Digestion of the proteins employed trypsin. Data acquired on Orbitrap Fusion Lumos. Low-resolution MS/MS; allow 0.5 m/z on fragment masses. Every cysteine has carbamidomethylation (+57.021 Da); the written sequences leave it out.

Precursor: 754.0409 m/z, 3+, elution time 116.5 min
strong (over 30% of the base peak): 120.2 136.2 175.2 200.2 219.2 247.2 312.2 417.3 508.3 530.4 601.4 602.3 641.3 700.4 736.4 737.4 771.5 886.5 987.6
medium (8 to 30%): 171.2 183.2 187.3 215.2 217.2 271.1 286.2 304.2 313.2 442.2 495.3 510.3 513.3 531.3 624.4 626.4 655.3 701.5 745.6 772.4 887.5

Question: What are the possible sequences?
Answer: FVSTDFAQVDYTDAVAILER 99%

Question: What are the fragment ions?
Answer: y1 at 175.2; y2 at 304.2; y3 at 417.3; y4 at 530.4; y5 at 601.4; y6 at 700.4; y7 at 771.5; y8 at 886.5; y9 at 987.6; b2 at 247.2; b13 2+ at 745.6; y2-H2O at 286.2; y4-NH3 at 513.3; y11-H2O 2+ at 624.4; b13-H2O 2+ at 736.4; a2 at 219.2; imm F at 120.2; imm Y at 136.2; y4 isotope at 531.3; y5 isotope at 602.3; y6 isotope at 701.5; y8 isotope at 887.5

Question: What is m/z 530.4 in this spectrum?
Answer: At m/z 530.4 the ion is y4, which denotes the last 4 residues (ILER), charge 1+.